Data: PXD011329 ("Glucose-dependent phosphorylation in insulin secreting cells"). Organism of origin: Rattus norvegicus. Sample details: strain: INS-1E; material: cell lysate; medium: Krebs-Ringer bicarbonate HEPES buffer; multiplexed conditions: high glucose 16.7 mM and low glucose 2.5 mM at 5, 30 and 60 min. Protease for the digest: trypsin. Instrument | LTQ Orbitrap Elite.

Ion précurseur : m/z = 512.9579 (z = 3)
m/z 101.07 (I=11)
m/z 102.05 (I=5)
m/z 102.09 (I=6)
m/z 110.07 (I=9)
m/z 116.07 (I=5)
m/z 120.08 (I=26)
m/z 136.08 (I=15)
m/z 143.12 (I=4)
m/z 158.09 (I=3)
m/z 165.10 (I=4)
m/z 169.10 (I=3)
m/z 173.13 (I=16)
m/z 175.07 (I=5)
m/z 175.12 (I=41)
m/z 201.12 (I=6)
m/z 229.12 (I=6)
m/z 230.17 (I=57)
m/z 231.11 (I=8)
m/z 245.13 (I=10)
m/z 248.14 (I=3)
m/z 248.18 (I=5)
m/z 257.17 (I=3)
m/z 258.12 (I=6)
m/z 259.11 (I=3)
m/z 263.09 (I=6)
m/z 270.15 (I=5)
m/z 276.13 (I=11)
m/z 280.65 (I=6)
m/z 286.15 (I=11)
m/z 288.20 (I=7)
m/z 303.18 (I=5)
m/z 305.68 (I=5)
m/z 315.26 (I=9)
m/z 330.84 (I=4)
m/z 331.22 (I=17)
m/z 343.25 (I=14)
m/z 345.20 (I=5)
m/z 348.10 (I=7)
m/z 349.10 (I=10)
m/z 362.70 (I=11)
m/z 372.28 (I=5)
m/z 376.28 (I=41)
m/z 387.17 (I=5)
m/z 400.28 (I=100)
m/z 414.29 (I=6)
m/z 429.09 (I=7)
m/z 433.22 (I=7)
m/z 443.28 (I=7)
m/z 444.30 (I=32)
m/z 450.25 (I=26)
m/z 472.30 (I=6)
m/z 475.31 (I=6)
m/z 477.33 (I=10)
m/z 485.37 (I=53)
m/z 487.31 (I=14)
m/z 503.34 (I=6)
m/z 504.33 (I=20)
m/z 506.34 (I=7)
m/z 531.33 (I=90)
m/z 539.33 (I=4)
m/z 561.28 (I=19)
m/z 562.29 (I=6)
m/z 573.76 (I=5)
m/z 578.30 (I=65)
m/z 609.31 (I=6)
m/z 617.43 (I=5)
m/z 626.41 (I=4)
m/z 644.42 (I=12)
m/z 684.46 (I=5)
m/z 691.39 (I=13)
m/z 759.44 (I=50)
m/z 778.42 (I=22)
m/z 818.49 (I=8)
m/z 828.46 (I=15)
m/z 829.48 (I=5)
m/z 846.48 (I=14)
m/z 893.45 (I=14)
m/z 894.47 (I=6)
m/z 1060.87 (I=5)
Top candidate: [TMT6plex]-TLSIDSIQFQR
Certainty: 0.99
Modifications: a TMT 6/10/11-plex tag on the N-terminus
Elemental formula: C65[13C]4H114N17[15N]O21
Monoisotopic mass: 1535.8510 Da
Intensity explained: 54%
Bonds covered: 10 of 10
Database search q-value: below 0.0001
Source protein: Carnitine O-palmitoyltransferase 2, mitochondrial (Cpt2, P18886)
Protein's organism: Rattus norvegicus
Stretches of unproven order: none
Annotation: immonium Q (101.07) | immonium F (120.08) | y1-NH3 (158.09) | internal LS-CO (173.13) | y1 (175.12) | internal LS (201.12) | internal ID (229.12) | cleaved tag (230.17) | internal QF-CO (248.14) | internal QF (276.13) | y2-NH3 (286.15) | y2 (303.18) | b1 (331.22) | y3-NH3 (433.22) | b2 (444.30) | y3 (450.25) | a3 (503.34) | b3 (531.33) | y4-NH3 (561.28) | y4 (578.30) | b4-H2O (626.41) | b4 (644.42) | y5 (691.39) | b5 (759.44) | y6 (778.42) | b6-H2O (828.46) | b6 (846.48) | y7 (893.45)